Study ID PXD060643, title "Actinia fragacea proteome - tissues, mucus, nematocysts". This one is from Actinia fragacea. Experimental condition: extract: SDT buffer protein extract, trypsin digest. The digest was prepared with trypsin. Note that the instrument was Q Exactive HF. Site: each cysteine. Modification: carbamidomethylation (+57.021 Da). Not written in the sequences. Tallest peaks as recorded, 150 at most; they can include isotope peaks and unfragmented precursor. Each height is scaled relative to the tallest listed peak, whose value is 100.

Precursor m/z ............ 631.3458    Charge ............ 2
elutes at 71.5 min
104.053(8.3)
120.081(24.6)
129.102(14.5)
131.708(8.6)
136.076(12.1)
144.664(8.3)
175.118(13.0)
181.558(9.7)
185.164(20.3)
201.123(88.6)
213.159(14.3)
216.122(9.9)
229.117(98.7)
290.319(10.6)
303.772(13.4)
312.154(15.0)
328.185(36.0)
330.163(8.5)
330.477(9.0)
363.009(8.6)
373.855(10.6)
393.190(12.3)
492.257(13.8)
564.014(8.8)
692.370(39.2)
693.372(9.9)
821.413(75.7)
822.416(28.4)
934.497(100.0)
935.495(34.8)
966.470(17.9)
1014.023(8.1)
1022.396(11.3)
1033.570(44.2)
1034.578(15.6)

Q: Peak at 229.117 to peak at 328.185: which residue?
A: The match is valine (V): gap 99.068, residue mass 99.068.

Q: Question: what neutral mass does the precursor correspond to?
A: Subtract 1.00728 from the m/z and multiply the result by 2: 1260.677 Da.

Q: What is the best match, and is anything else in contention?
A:
* DIVLESLVSMR | 99%

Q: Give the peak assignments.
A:
immonium M 104.053
y1 175.118
internal IV-CO 185.164
a2 201.123
internal IV 213.159
b2 229.117
internal LES-H2O 312.154
b3 328.185
internal LES 330.163
y3 393.190
y4 492.257
y6 692.370
y6 M+1 693.372
y7 821.413
y7 M+1 822.416
y8 934.497
y8 M+1 935.495
y9 1033.570
y9 M+1 1034.578

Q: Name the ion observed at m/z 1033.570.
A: m/z 1033.570 corresponds to y9, i.e. the last 9 residues (VLESLVSMR), charge 1+.

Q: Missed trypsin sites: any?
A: No.